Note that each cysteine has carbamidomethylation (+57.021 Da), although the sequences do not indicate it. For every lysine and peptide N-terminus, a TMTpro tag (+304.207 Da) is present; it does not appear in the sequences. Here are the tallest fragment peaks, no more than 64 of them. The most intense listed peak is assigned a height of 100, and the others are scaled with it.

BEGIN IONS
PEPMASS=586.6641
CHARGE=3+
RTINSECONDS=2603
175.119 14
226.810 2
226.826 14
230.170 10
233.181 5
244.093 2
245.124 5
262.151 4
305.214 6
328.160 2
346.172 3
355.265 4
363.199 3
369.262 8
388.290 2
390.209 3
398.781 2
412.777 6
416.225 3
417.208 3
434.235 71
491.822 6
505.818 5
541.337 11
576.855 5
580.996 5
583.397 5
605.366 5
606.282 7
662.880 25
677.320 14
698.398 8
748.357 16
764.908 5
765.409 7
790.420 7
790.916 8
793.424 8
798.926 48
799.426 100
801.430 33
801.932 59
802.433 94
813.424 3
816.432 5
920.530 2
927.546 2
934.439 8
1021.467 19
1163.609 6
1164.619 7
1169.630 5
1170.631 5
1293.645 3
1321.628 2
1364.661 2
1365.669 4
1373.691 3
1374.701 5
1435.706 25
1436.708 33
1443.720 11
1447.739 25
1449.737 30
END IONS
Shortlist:
1. KSWAAGDATSR | firm
Precursor mass error: -0.7 ppm | Share of listed intensity explained: 29% | Precursor neutral mass: 1756.970 Da
Labelled peaks:
175.12	y1
262.15	y2
363.20	y3
434.24	y4
606.28	y6
677.32	y7
748.36	y8
934.44	y9
1021.47	y10
369.26	b1++
412.78	b2++
505.82	b3++
541.34	b4++
576.86	b5++
605.37	b6++
662.88	b7++
698.40	b8++
245.12	y2-NH3
346.17	y3-NH3
416.23	y4-H2O
417.21	y4-NH3
244.09	internal-AGD
305.21	tag ion

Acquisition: The digesting enzyme was trypsin. What were the spectra measured on? Orbitrap Fusion Lumos.